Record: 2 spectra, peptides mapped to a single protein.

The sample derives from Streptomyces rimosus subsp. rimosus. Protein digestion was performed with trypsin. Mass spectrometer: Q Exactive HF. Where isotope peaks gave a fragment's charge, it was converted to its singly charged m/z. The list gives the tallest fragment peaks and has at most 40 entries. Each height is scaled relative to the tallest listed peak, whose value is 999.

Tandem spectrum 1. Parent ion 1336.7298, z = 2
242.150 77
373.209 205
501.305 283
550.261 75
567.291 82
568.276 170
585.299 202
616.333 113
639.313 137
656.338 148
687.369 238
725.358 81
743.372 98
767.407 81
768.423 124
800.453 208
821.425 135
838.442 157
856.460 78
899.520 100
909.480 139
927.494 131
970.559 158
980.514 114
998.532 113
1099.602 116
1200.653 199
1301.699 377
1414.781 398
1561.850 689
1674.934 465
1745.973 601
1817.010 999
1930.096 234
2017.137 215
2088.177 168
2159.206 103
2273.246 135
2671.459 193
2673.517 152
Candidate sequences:
1. SALQNAASIAALFLTTEAVIADKPEK (99%)
Fragment matches:
1817.010  y17
1561.850  y14
1745.973  y16
1674.934  y15
1414.781  y13
1301.699  y12
501.305  y4
687.369  y6
1930.096  y18
2017.137  y19
800.453  y7
373.209  y3
585.299  b6
1200.653  y11
568.276  b6-NH3
2088.177  y20
970.559  y9
838.442  b9-H2O
656.338  b7
909.480  b10-H2O
639.313  b7-NH3
2273.246  y22
927.494  b10
1099.602  y10
980.514  b11-H2O
998.532  b11
616.333  y5
2159.206  y21
899.520  y8
743.372  b8
567.291  b6-H2O
725.358  b8-H2O
856.460  b9
242.150  internal LQ

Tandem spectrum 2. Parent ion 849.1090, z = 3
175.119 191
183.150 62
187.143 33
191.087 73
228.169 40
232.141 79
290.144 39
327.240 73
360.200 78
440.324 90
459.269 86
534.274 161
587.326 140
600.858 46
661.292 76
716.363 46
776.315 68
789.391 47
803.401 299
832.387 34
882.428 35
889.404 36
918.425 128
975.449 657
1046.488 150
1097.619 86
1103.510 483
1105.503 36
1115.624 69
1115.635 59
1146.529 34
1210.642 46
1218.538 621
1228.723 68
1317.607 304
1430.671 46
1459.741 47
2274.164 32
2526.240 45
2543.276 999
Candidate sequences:
1. KVVITKDETTIVDGAGDSEQVQGR (99%)
Fragment matches:
975.449  y9
1218.538  y12
1103.510  y11
1317.607  y13
803.401  y7
175.119  y1
1046.488  y10
587.326  y5
918.425  y8
440.324  b4
459.269  y4
1097.619  b10-H2O
232.141  y2
360.200  y3
327.240  b3
1228.723  b11
1115.635  b10
716.363  y6
228.169  b2

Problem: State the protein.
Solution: Chaperonin GroEL (groL1, A0ABY3Z162).

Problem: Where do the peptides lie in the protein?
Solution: KVVITKDETTIVDGAGDSEQVQGR (320-343), SALQNAASIAALFLTTEAVIADKPEK (499-524).

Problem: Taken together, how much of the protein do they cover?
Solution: A total of 50 of 541 residues (9%).